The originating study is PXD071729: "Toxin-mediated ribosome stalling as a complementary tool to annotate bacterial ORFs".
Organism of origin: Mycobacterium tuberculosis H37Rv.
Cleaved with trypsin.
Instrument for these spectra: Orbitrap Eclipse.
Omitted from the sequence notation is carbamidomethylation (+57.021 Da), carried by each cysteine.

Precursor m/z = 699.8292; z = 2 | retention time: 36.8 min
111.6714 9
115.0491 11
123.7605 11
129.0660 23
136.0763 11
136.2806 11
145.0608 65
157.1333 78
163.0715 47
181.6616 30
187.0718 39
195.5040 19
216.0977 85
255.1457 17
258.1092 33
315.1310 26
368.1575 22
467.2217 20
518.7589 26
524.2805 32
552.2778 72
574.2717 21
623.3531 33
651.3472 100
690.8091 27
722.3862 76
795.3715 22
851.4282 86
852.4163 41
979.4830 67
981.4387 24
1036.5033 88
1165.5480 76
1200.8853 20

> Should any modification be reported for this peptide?
No reportable modification.

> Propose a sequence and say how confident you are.
AITEHVAEQGEAGS [0.99]

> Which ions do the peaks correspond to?
y2 at 163.0715 | b5 at 552.2778 | b6 at 651.3472 | b7 at 722.3862 | b8 at 851.4282 | b9 at 979.4830 | b10 at 1036.5033 | b10++ at 518.7589 | b11 at 1165.5480 | y2-H2O at 145.0608 | y3-H2O at 216.0977 | b11-H2O++ at 574.2717 | a2 at 157.1333 | a5 at 524.2805 | a6 at 623.3531 | int AG at 129.0660 | int GE at 187.0718 | int EQ at 258.1092 | int EQG at 315.1310 | int TEH at 368.1575 | int TEHV at 467.2217

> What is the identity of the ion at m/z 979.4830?
m/z 979.4830 is assigned as b9, that is, the first 9 residues (AITEHVAEQ), charge 1+.